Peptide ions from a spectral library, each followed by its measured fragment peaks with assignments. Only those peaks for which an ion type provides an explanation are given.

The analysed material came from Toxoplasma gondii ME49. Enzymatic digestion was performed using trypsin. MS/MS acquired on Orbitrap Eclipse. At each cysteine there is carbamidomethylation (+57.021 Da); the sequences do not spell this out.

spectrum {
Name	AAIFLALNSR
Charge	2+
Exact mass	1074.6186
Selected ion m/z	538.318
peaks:
[86.10,1.00] [L/I immonium]
[820.47,0.97] [y7]
[120.08,0.73] [F immonium]
[673.40,0.66] [y6]
[560.32,0.65] [y5]
[256.17,0.25] [b3]
[489.28,0.23] [y4]
[233.16,0.19] [internal IF-CO]
[175.12,0.16] [y1]
[261.16,0.12] [internal IF]
[376.20,0.12] [y3]
[933.55,0.10] [y8]
[403.23,0.10] [b4]
[143.08,0.07] [b2]
[332.20,0.07] [internal AIF]
[115.09,0.06] [a2]
[359.17,0.03] [y3-NH3]
}
Probability correct: 0.99

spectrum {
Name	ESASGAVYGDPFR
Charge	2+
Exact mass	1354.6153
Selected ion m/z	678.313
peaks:
[419.24,1.00] [y3]
[754.36,0.99] [y6]
[981.48,0.61] [y9]
[853.42,0.61] [y7]
[1068.51,0.35] [y10]
[924.46,0.34] [y8]
[591.29,0.31] [y5]
[175.12,0.30] [y1]
[485.20,0.27] [b6-H2O]
[136.08,0.26] [Y immonium]
[414.16,0.21] [b5-H2O]
[1139.55,0.18] [y11]
[199.07,0.16] [b2-H2O]
[270.11,0.14] [b3-H2O]
[217.08,0.13] [b2]
[402.22,0.13] [y3-NH3]
[120.08,0.11] [F immonium]
[102.05,0.11] [a1]
}
Probability correct: 0.99